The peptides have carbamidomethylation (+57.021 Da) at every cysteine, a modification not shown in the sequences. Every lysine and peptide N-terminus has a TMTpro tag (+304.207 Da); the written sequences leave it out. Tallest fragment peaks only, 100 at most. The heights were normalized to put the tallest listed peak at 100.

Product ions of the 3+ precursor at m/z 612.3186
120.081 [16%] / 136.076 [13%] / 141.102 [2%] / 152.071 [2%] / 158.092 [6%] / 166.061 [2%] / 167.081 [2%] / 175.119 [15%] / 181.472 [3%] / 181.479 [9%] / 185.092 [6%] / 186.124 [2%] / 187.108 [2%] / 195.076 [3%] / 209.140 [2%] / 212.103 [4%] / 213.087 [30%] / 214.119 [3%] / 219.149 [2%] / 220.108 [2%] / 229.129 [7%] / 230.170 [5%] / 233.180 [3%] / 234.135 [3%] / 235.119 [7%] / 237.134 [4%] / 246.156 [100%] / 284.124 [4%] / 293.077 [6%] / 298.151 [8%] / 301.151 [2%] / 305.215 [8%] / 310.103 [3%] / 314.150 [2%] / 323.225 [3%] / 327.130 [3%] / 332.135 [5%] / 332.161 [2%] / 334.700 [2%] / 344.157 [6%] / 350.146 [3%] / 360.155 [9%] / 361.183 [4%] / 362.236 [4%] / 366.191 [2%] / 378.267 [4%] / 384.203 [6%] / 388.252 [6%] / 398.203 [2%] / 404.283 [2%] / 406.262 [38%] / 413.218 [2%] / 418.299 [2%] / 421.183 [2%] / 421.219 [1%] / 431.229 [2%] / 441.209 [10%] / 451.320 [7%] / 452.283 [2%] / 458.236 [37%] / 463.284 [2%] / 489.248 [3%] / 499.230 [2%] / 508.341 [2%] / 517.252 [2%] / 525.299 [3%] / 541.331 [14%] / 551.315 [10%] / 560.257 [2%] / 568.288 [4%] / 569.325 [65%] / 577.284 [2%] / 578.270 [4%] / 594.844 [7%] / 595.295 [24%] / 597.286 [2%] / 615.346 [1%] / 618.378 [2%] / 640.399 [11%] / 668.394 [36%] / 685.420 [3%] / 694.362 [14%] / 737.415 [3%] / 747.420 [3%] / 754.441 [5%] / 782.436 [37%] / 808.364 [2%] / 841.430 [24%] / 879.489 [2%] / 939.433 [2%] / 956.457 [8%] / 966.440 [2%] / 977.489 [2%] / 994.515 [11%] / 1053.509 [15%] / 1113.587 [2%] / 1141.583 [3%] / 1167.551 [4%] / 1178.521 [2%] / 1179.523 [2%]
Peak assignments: 175.119 (y1 +R), 246.156 (y2 +A), 361.183 (y3 +D), 458.236 (y4 +P), 595.295 (y5 +H), 298.151 (y5^2), 694.362 (y6 +V), 841.430 (y7 +F), 421.219 (y7^2), 956.457 (y8 +D), 1053.509 (y9 +P), 1167.551 (y10 +N), 406.262 (b1 +T), 569.325 (b2 +Y), 668.394 (b3 +V), 782.436 (b4 +N), 879.489 (b5 +P), 994.515 (b6 +D), 1141.583 (b7 +F), 158.092 (y1-NH3), 229.129 (y2-NH3), 344.157 (y3-NH3), 441.209 (y4-NH3), 577.284 (y5-H2O), 578.270 (y5-NH3), 939.433 (y8-NH3), 551.315 (b2-H2O), 977.489 (b6-NH3), 378.267 (a1), 541.331 (a2), 640.399 (a3), 754.441 (a4), 1113.587 (a7), 185.092 (int(PD-CO)), 186.124 (int(VN-CO)), 209.140 (int(VH-CO)), 212.103 (int(NP)), 213.087 (int(PD)), 214.119 (int(VN)), 235.119 (int(HP)), 237.134 (int(VH)), 284.124 (int(PDA)), 327.130 (int(NPD)), 350.146 (int(HPD)), 360.155 (int(PDF)), 384.203 (int(FVH)), 421.183 (int(HPDA)), 499.230 (int(DFVH)), 120.081 (imm(F)), 136.076 (imm(Y)), 305.215 (whole tag)
Top candidate: TYVNPDFVHPDAR
ID confidence: secure
Modified residues: only the fixed ones
Backbone bonds with an ion: 12 of 12
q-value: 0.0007

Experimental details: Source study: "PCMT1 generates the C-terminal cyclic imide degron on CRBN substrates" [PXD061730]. Organisms in this study: Homo sapiens and Mus musculus. Recorded for this sample: run type: fraction series; material: hippocampus; tmt channels: wild type and Crbn knockout mice (4 each); fraction: 4. For digestion, trypsin was used. The instrument in this experiment was Orbitrap Eclipse; ions were fragmented by HCD.